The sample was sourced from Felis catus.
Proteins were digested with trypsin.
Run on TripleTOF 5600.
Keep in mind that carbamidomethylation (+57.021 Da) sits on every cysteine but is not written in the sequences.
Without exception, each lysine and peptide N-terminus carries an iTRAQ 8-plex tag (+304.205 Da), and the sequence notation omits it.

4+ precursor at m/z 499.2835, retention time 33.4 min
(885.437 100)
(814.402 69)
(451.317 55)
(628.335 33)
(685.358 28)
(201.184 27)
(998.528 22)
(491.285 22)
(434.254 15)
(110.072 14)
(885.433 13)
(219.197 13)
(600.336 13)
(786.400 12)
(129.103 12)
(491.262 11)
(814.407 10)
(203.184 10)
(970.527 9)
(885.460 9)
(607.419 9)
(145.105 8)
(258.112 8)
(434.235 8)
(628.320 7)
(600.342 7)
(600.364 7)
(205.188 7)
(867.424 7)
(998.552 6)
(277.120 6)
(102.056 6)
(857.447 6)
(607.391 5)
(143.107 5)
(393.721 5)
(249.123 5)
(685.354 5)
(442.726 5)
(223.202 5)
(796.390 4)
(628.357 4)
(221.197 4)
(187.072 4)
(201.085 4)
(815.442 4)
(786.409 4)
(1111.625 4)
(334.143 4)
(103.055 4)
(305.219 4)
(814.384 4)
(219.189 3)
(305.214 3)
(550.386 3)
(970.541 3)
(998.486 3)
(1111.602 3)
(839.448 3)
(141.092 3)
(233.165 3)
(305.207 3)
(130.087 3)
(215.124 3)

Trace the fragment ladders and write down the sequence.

The precursor ion at m/z 499.2835 carries charge 4+, so its neutral mass is 1993.105 Da.

b ladder, read from the N-terminal end, beginning with a proton (1.007):
b1 434.254: +433.247 = E with the terminal +304.21
b2 491.285: +57.031 = G
b3 628.335: +137.050 = H
b4 685.358: +57.023 = G
b5 814.402: +129.044 = E
b6 885.437: +71.035 = A
b7 998.528: +113.091 = L/I
b8 1111.602: +113.074 = L/I
Subtract the last b ion from the whole peptide (MH+, less water): 864.50 = a stretch that the mass alone does not identify

From these steps alone: EGHGEALL[864.50 Da]. L is written for L/I.

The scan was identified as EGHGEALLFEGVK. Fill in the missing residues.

864.50 = FEGVK[iTRAQ8plex] (calculated 864.501)
The peptide's calculated mass is 1993.109 Da.

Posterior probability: 99%
Assigned peaks: 451.32 (y1) | 550.39 (y2) | 434.25 (b1) | 491.29 (b2) | 628.34 (b3) | 685.36 (b4) | 814.40 (b5) | 885.44 (b6) | 998.53 (b7) | 1111.60 (b8) | 796.39 (b5-H2O) | 867.42 (b6-H2O) | 600.34 (a3) | 786.41 (a5) | 857.45 (a6) | 970.53 (a7) | 187.07 (int GE) | 201.09 (int EA) | 249.12 (int FE-CO) | 277.12 (int FE) | 102.06 (Imm-E) | 110.07 (Imm-H) | 305.21 (whole tag)